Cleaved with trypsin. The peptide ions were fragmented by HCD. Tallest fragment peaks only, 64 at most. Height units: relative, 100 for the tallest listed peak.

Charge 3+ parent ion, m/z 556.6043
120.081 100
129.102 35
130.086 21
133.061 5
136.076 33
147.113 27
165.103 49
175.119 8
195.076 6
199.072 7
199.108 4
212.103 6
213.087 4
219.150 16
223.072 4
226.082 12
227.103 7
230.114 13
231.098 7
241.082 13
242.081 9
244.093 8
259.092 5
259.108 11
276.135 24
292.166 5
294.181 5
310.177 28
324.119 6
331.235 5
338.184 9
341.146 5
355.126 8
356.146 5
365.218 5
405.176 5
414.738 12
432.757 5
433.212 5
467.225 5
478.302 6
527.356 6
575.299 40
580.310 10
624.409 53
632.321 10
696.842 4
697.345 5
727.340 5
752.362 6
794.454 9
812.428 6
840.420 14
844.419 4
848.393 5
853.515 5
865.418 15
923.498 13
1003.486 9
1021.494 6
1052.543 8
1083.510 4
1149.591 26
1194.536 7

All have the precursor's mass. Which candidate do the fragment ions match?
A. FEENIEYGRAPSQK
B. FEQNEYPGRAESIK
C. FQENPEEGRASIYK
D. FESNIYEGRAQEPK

Answer: C
b and y ions matched in the spectrum: 1 for A, 5 for B, 11 for C and 1 for D.

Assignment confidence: very high, 99%
Peak labels: 120.081 is Imm-F; 129.102 is y1-H2O; 130.086 is y1-NH3; 136.076 is Imm-Y; 147.113 is y1; 199.108 is internal PE-CO; 212.103 is internal NP; 226.082 is internal EN-H2O; 227.103 is internal PE; 231.098 is internal EE-CO; 241.082 is internal EE-H2O; 244.093 is internal EN; 259.092 is internal EE; 259.108 is b2-NH3; 276.135 is b2; 292.166 is y2-H2O; 310.177 is y2; 341.146 is internal ENP; 356.146 is internal PEE; 405.176 is b3; 575.299 is y10++; 632.321 is y11++; 696.842 is y12++; 697.345 is y12++ isotope; 794.454 is y7; 923.498 is y8; 1052.543 is y9; 1149.591 is y10